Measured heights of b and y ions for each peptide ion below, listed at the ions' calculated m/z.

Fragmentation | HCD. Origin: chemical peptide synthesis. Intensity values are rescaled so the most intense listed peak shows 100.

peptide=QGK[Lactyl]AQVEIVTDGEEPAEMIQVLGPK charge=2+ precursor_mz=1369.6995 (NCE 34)
147.113	9	y1
186.087	11	b2
244.166	33	y2
301.187	76	y3
386.203	100	b3
414.271	60	y4
457.241	62	b4
513.340	38	y5
585.299	29	b5
641.398	41	y6
684.367	17	b6
754.482	16	y7
813.410	23	b7
885.523	23	y8
926.494	19	b8
1182.655	71	y11
1311.698	15	y12
1497.762	41	y14
1612.789	13	y15
1713.836	40	y16
1812.905	14	y17

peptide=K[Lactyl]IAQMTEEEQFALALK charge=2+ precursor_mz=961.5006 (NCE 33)
147.113	76	y1
260.197	45	y2
314.207	100	b2
331.234	49	y3
385.245	51	b3
444.318	24	y4
513.303	21	b4
515.355	35	y5
662.424	23	y6
874.434	23	b7
1048.567	21	y9
1177.610	32	y10
1278.658	54	y11
1409.698	60	y12
1608.794	42	y14

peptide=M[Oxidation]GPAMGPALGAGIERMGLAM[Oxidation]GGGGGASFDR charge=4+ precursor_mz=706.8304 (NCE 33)
175.119	24	y1
205.064	23	b2
437.214	8	y3
514.217	7	y11^2+
524.246	10	y4
549.735	10	y12^2+
595.283	4	y5
606.277	6	y13^2+
652.305	8	y6
709.326	8	y7
766.348	20	y8
823.369	20	y9
880.391	100	y10
1027.426	53	y11
1098.463	57	y12

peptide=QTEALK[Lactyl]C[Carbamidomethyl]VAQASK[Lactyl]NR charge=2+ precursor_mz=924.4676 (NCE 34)
175.119	35	y1
230.114	24	b2
289.162	12	y2
359.156	14	b3
430.193	21	b4
489.278	15	y3
543.277	7	b5
576.310	43	y4
647.347	53	y5
743.393	4	b6
775.406	54	y6
846.443	100	y7
945.511	59	y8

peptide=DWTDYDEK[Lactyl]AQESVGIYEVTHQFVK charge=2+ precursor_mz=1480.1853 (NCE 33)
147.113	52	y1
302.114	54	b2
658.367	68	y5
759.415	100	y6
1150.589	79	y9
1320.695	58	y11
1506.795	64	y13